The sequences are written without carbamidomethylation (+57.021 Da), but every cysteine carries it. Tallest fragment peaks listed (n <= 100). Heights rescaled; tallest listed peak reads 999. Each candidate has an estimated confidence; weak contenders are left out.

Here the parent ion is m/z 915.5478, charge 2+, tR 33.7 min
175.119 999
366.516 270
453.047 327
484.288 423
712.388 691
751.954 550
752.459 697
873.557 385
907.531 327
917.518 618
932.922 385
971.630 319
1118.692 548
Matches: {"VLDRLDFVLTSLVALR": "probable, 90%"}
Modifications: none; Formula: C84H144N22O23; Calculated monoisotopic mass: 1829.0775 Da; Mass error: +2.0 ppm; Matched intensity: 54%; Bond coverage: 5 of 15; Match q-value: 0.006; Source protein: Regulator of microtubule dynamics protein 3 (RMDN3, Q96TC7); Location: 90-105; Measured neutral mass: 1829.081 Da; Order not shown by the fragments: V1-D3, L5-D6, V8-L15
Interpreted peaks:
175.119	y1
752.459	y13++ isotope
751.954	y13++
1118.692	y10
484.288	b4
971.630	y9

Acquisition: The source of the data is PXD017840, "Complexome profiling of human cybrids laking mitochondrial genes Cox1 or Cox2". The sample was sourced from Homo sapiens. Conditions of this sample: run type: fraction series; strain: 143B osteosarcoma-derived cybrid; genotype: lacking mitochondrial MT-CO2 (Cox2); extract: blue-native gel slice, in-gel tryptic digest; fraction: 37. The sample was digested using trypsin. The instrument in this experiment was Q Exactive; ions were fragmented by HCD.